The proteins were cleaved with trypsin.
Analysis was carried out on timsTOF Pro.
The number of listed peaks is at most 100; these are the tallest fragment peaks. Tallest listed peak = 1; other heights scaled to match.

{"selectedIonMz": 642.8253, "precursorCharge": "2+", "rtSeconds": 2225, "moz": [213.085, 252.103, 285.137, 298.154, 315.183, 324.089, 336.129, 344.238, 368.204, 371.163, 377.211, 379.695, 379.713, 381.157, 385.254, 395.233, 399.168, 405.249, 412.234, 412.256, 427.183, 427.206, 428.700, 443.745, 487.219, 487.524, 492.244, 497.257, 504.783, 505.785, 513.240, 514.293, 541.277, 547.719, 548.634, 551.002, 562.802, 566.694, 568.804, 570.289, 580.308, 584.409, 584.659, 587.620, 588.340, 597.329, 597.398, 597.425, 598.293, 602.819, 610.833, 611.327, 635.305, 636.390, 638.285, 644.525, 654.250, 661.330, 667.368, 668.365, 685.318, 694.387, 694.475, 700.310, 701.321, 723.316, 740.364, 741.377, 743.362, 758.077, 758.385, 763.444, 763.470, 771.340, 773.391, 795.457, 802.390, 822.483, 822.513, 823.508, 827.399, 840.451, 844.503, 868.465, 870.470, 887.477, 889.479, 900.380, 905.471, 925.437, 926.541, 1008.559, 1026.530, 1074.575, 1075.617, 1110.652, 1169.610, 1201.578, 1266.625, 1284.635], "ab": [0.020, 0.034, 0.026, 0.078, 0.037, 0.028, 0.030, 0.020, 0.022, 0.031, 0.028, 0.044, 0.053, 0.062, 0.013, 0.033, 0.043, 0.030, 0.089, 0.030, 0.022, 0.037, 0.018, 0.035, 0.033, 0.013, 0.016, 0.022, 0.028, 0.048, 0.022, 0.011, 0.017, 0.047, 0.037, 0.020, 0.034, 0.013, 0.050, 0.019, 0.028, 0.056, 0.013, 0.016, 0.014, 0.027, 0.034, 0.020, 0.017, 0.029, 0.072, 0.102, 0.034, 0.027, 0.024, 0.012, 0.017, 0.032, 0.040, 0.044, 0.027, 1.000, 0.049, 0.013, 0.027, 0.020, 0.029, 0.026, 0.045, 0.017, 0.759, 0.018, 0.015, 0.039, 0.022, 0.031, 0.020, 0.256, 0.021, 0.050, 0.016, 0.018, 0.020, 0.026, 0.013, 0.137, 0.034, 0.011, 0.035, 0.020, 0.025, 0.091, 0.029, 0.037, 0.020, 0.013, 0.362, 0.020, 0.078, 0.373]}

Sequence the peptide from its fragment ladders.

Neutral mass 1283.636 Da (precursor m/z 642.8253, 2+).

y ladder (C-terminus first), start = water + proton (19.018):
y 385.254: +366.236 = a gap, not read here
y 514.293: +129.039 = E
y 661.330: +147.037 = M(+15.99)
y 758.385: +97.055 = P
y 1169.610: +411.225 = a gap, not read here
The gap from the last y ion to the whole peptide (MH+) is 115.03, which corresponds to D

b series | from N-terminus | start H+ (1.007):
b2 213.085: +212.078 = tentatively D + P, order unknown
b3 399.168: +186.083 = W
b 771.340: +372.172 = possibly W + W
b 900.380: +129.040 = E
Taking water and the last b ion from MH+ leaves 366.25 = a gap, not read here

Across the two ladders, b 213.085 to the complement of y 1169.610: 97.04 = P
Across the two ladders, b 399.168 to the complement of y 758.385: 128.10 = K

That gives DPWKPM[Oxidation]E<gap 366.236>; these steps do not settle the rest.

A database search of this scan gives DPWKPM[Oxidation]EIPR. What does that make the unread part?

366.236: IPR, 366.238 by calculation
Its calculated mass is 1283.633 Da, and the precursor gives 1283.636.

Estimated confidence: confident, 99%
Labelled peaks:
  213.085 b2
  371.163 a3
  379.695 y6^2+
  381.157 b3-H2O
  385.254 y3
  399.168 b3
  412.234 int. PWK
  443.745 y7^2+
  487.219 int. PM[Oxidation]EI
  514.293 y4
  597.329 y5-CH4SO
  661.330 y5
  694.387 y6-CH4SO
  740.364 y6-H2O
  758.385 y6
  771.340 b6
  822.483 y7-CH4SO
  868.465 y7-H2O
  900.380 b7
  1008.559 y8-CH4SO
  1169.610 y9
  1284.635 p